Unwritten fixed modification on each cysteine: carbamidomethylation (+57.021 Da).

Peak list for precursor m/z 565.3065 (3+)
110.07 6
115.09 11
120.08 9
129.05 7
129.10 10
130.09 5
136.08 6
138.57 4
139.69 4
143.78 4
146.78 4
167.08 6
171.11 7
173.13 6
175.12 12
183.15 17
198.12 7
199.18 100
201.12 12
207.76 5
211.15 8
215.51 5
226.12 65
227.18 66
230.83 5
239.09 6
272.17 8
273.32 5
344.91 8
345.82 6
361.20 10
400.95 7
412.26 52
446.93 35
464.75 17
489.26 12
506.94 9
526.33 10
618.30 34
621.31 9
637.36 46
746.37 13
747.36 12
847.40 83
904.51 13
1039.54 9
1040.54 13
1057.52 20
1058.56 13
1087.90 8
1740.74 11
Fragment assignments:
ion	m/z
y(1) +R	175.12
y(2) +W	361.20
y(3) +Q	489.26
y(4) +E	618.30
y(5) +Q	746.37
y(6) +T	847.40
b(2) +LL	227.18
b(4) +GQ	412.26
b(6) +PQ	637.36
y(8)-H2O	1039.54
a(2)	199.18
internal-LG	171.11
internal-PL-CO	183.15
internal-QP-CO	198.12
internal-PL	211.15
internal-QP	226.12
Best hit: LLGQPQPLTQEQWR - high, 99%
Modifications: none
Molecular formula: C76H120N22O22
Calculated monoisotopic mass: 1692.8948 Da
Precursor mass error: +1.7 ppm
Matched intensity: 63%
Cleavages seen: 9 of 13
Protein's organism: Homo sapiens

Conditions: Species: Homo sapiens. These are HCD spectra.